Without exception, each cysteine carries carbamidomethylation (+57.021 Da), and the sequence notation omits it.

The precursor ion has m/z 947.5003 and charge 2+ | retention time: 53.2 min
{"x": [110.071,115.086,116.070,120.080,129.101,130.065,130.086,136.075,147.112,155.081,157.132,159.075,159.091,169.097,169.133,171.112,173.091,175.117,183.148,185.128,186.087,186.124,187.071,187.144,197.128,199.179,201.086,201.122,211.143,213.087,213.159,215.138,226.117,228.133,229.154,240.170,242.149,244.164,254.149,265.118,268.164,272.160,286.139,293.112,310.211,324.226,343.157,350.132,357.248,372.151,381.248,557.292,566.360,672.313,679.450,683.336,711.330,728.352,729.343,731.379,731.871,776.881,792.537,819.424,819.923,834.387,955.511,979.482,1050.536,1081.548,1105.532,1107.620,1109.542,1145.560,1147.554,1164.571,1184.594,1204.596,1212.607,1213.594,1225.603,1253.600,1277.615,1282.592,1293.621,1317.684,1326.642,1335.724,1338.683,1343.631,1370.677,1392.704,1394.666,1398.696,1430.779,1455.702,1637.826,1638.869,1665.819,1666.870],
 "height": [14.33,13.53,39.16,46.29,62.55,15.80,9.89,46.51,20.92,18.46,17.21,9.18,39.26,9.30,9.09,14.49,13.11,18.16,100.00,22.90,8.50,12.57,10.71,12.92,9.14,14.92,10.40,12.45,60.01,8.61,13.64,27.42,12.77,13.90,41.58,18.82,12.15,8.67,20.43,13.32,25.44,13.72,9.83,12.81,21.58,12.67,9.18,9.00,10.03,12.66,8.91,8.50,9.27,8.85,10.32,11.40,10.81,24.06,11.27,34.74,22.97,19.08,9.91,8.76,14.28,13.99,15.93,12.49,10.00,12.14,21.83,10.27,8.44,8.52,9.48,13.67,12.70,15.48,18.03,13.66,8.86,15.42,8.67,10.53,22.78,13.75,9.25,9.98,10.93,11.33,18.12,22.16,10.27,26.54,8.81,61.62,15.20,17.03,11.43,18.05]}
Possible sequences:
#1 LTGLGDIREPCWGPILP (confidence 99%)
PTMs: only the fixed ones
Calculated monoisotopic mass: 1892.9819 Da
Intensity explained: 32%
Precursor neutral mass: 1892.986 Da
Order taken from the database: L1-T2, L4-D6, I7-E9, P10-C11
Annotation: y1 = 116.070; y2 = 229.154; b2 = 215.138; b3 = 272.160; b6 = 557.292; b9 = 955.511; b11 = 1212.607; b12 = 1398.696; b13 = 1455.702; b13++ = 728.352; b14++ = 776.881; b15 = 1665.819; y2-H2O = 211.143; y3-H2O = 324.226; b2-H2O = 197.128; b3-H2O = 254.149; a2 = 187.144; a3 = 244.164; a12 = 1370.677; int(GLG) = 228.133; int(GPI) = 268.164; int(LGD) = 286.139; int(GLGD) = 343.157; int(GPIL) = 381.248; int(PCWGPI) = 711.330; immonium W = 159.091

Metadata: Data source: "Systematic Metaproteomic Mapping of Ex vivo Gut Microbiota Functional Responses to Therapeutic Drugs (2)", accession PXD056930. Conditions of this sample: organism: human gut metagenome; material: feces (ex vivo cultured gut microbiota). The enzyme used for digestion was trypsin. Recorded with HCD fragmentation (instrument: Orbitrap Exploris 480).